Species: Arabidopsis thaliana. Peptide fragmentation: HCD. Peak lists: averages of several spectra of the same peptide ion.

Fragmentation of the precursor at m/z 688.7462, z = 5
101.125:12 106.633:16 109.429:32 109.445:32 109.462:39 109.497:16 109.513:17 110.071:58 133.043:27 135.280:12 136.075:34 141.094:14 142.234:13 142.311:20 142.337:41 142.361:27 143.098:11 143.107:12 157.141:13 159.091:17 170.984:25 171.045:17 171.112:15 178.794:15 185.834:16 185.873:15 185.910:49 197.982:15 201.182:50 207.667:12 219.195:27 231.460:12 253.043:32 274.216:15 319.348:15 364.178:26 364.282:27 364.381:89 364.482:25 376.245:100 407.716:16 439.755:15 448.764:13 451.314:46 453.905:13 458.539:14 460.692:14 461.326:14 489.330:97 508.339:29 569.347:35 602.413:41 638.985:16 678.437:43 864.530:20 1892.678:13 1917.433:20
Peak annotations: 451.314 (y1) | 508.339 (y2) | 678.437 (y4) | 864.530 (y5) | 376.245 (b1) | 489.330 (b2) | 602.413 (b3) | 461.326 (a2) | 110.071 (Imm-H) | 133.043 (Imm-C(cam)) | 159.091 (Imm-W)
Top candidate: [+304.2054]-AILGDGC[+57.0215]QMEGISNEAC[+57.0215]SLAGHWGLGK[+304.2054]
Certainty: very likely, 90%
Modified residues: an iTRAQ 8-plex tag on the N-terminus, carbamidomethylation on C7, carbamidomethylation on C17 and an iTRAQ 8-plex tag on K27
Elemental formula: C132[13C]14H235N41[15N]2O46S3
Monoisotopic mass: 3438.6944 Da
Intensity explained: 32%
Backbone bonds with an ion: 7 of 26
Protein: Transketolase-1, chloroplastic (TKL-1, Q8RWV0)
Residues: 229-255
Taxon: Arabidopsis thaliana
Stretches of unproven order: G4-H22, G24-L25